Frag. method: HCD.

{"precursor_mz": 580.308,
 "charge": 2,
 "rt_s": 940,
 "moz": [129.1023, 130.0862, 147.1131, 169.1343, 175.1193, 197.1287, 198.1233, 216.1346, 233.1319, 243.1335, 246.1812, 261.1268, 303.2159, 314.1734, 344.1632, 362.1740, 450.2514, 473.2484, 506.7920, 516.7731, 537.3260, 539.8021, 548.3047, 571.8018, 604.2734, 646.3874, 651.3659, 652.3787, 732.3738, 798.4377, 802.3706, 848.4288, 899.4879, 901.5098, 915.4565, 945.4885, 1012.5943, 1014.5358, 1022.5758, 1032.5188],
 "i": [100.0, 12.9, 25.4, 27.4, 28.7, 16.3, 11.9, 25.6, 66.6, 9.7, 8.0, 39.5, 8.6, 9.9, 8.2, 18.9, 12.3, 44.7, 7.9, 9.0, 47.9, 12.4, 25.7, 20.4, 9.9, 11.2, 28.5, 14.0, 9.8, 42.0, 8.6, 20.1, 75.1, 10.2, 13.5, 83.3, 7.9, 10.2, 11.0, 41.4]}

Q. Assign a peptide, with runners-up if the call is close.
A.
- M[+15.9949]LTFNPHKR (0.99)

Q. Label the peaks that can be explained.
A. 899.4879 y7, 233.1319 a2, 537.3260 y4, 798.4377 y6, 261.1268 b2, 175.1193 y1, 651.3659 y5, 548.3047 parent-CH4SO²⁺, 571.8018 parent-NH3²⁺, 362.1740 b3, 197.1287 b2-CH4SO, 450.2514 y7²⁺, 303.2159 y2, 344.1632 b3-H2O, 506.7920 y8²⁺

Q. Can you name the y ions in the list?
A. y1, y2, y4, y5, y6, y7 and y8.

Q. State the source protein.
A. Cyclin-dependent kinase 4 (CDK4, P11802), residues 275 to 283 (not unique: other genes encoding it, 1).

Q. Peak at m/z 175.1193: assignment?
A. It is y1 at m/z 175.1193: the last residue (R), charge 1+.